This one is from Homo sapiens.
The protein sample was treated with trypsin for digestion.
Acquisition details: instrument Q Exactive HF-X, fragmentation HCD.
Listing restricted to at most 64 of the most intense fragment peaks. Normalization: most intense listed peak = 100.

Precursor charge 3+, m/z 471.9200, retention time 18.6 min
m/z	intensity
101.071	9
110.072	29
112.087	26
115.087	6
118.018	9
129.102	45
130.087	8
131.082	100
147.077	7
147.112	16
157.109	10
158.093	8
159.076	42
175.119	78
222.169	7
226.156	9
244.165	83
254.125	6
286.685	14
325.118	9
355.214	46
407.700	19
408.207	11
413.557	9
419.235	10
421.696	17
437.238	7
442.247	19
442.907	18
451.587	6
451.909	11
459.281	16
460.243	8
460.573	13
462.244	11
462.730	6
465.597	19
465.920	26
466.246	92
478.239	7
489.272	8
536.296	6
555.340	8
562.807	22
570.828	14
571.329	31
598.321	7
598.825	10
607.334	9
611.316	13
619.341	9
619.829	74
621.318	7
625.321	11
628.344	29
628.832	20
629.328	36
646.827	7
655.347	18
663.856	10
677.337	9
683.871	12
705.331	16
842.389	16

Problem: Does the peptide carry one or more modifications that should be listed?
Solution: No reportable modification.

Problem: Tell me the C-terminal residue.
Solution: That is arginine (R).

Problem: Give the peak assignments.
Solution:
y1 +R 175.119
y3 +QR 459.281
y4++ +I 286.685
y5++ +H 355.214
y9++ 628.344
y10++ +A 663.856
y10+++ 442.907
b2 +SA 159.076
b6 705.331
b7 +H 842.389
b7++ 421.696
b8++ +I 478.239
y1-H2O 157.109
y1-NH3 158.093
y3-NH3 442.247
y4-NH3 555.340
y7-NH3++ 489.272
y8-NH3++ 562.807
y9-H2O++ 619.341
y9-NH3++ 619.829
y10-NH3++ 655.347
b10-H2O++ 611.316
a2 131.082
a6 677.337
parent-H2O+++ 465.920
parent-NH3+++ 466.246
int(REHI) 536.296
immonium Q 101.071
immonium H 110.072
immonium R-NH3 112.087

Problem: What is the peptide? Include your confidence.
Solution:
- SANFREHIQRR - 0.99